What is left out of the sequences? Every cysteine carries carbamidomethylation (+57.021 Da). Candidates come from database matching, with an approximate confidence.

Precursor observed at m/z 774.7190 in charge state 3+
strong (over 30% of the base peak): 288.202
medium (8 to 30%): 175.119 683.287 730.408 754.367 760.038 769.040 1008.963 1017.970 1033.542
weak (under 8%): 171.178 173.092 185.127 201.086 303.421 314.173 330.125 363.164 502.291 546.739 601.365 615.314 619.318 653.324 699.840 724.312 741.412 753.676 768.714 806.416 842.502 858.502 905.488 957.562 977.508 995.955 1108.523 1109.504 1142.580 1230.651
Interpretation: FTNLLVNHDGTDVKEVVDLR and a calcium ion in place of two protons (+37.947 Da), position not fixed by the fragments [0.40] or anything else [0.60]
Peak assignments:
y1+	175.119
y2+	288.202
b3+	363.164
y4+	502.291
b9++	546.739
y5+	601.365
b12++	683.287
b13-NH3++	724.312
y6+	730.408
prec-H2O+++	768.714
prec-NH3+++	769.040
y7+	858.502
y8+	957.562
b18-H2O++	1008.963
b18++	1017.970
y11+	1230.651

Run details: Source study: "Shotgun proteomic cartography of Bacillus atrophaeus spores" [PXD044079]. The origin of the sample is Bacillus atrophaeus ATCC 9372. The sample: strain: ATCC 9372; material: spores; extract: SDS-PAGE single band, trypsin digest. The proteins underwent trypsin digestion. The mass spectrometer was Q Exactive HF.